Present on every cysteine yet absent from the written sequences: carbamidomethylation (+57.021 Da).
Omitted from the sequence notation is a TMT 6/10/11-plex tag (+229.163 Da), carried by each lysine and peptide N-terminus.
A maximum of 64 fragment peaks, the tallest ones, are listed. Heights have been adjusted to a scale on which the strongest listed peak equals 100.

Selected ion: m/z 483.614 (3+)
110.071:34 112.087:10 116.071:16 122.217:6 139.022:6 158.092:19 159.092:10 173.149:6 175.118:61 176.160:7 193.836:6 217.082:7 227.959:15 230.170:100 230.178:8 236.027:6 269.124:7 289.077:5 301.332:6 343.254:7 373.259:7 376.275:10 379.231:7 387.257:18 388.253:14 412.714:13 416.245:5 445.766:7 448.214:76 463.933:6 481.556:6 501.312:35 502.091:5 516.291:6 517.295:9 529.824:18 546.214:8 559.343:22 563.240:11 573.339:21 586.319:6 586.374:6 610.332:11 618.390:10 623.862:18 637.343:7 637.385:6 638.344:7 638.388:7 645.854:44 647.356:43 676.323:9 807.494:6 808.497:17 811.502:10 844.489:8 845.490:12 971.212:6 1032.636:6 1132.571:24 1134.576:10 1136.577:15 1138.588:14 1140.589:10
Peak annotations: [(175.12, "y1 +R"), (448.21, "y4 +GSE"), (563.24, "y5 +D"), (676.32, "y6 +I"), (517.30, "y7++ +K"), (416.25, "b1 +W"), (387.26, "b2++ +K"), (501.31, "b4++ +ID"), (529.82, "b5++ +G"), (573.34, "b6++ +S"), (158.09, "y1-NH3"), (546.21, "y5-NH3"), (388.25, "a1"), (586.37, "int. KID"), (112.09, "imm. R-NH3"), (159.09, "imm. W"), (230.17, "tag ion")]
Interpretation: WKIDGSER (confidence 99%)
PTMs: only the fixed ones
Share of listed intensity explained: 45%
Cleavages seen: 7 of 7
Order not shown by the fragments: none

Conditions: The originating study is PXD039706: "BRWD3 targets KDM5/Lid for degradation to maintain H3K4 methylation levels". The sample is from Drosophila melanogaster. Sample conditions: material: embryos; time: 18-24 h after egg laying; extract: anti-HA immunoprecipitation; mixed conditions: BRWD3-HA IP and Oregon-R control IP, 3 replicates each. Digestion of the proteins employed trypsin. Fragmentation was carried out by HCD, with Orbitrap Fusion as the instrument.